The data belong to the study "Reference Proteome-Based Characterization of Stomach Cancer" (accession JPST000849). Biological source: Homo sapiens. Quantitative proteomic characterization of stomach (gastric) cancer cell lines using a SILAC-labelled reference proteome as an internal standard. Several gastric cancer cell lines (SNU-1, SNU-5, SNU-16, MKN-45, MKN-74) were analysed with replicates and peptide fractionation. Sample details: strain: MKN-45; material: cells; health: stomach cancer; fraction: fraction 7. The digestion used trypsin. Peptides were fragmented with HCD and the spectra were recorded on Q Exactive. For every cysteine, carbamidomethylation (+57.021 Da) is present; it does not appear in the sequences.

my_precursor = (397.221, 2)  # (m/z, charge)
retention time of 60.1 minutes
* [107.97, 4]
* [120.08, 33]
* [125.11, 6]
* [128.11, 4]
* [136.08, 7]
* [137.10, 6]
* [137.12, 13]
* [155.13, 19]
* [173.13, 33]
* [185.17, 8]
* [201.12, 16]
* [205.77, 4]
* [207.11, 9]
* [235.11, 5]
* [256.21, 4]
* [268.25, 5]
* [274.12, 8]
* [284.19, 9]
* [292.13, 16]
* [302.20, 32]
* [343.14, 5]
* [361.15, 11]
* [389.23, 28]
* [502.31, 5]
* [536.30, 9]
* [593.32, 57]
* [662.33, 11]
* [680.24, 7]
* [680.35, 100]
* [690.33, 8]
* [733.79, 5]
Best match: LSGFSFK[+8.0142]
P(correct): 99%
Mods: a heavy SILAC label on K7
Formula: C32[13C]6H56N6[15N]2O10
Theoretical neutral mass: 792.4261 Da
Intensity explained: 81%
Cleavages seen: 6 of 6
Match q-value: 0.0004
Protein: Myristoylated alanine-rich C-kinase substrate (MARCKS, P29966)
Location: 166-172
Observed mass: 792.427 Da
Order not fixed by the main ion series: none
Labelled peaks:
* 680.35 = y6
* 593.32 = y5
* 173.13 = a2
* 120.08 = imm. F
* 302.20 = y2
* 389.23 = y3
* 155.13 = y1
* 201.12 = b2
* 292.13 = int SGF
* 137.12 = y1-H2O
* 662.33 = y6-H2O
* 284.19 = y2-H2O
* 536.30 = y4
* 207.11 = int FS-CO
* 274.12 = int SGF-H2O
* 235.11 = int FS